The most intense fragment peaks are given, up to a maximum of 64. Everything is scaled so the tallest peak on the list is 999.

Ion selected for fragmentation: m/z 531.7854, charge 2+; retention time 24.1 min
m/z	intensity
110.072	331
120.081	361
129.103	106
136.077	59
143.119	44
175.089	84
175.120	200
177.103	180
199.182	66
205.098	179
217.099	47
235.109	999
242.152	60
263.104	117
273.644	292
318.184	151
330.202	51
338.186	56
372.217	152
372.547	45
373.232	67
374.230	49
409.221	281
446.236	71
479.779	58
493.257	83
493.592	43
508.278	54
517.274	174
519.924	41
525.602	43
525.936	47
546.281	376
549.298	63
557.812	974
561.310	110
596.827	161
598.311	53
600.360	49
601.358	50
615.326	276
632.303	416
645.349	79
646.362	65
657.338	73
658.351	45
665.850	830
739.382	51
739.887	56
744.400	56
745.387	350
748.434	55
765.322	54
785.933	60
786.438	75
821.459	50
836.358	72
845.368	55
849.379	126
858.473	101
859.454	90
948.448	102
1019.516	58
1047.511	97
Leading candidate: GFLLDASSPR (firm)
PTMs: none
Molecular formula: C47H75N13O15
Precursor mass error: +5.3 ppm
Intensity explained: 22%
Taxon: Acididesulfobacillus acetoxydans
Order taken from the database: G1-F2, S7-P9
Matched peaks: imm F = 120.08, y1 = 175.12, a2 = 177.10, b2 = 205.10, b3 = 318.18, y4 = 446.24, y5 = 517.27, y6 = 632.30, y7 = 745.39, y8 = 858.47

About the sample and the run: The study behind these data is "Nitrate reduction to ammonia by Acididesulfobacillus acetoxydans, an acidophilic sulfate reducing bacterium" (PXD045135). Sample organism: Acididesulfobacillus acetoxydans. Conditions of this sample: strain: DSM 29876; material: cells; medium: anoxic basal medium with glycerol and yeast extract; time: mid-exponential phase; treatment: nitrate as electron acceptor (20 mM nitrate). Protease: trypsin. For these measurements the instrument was Orbitrap Exploris 480 and fragmentation was done by HCD.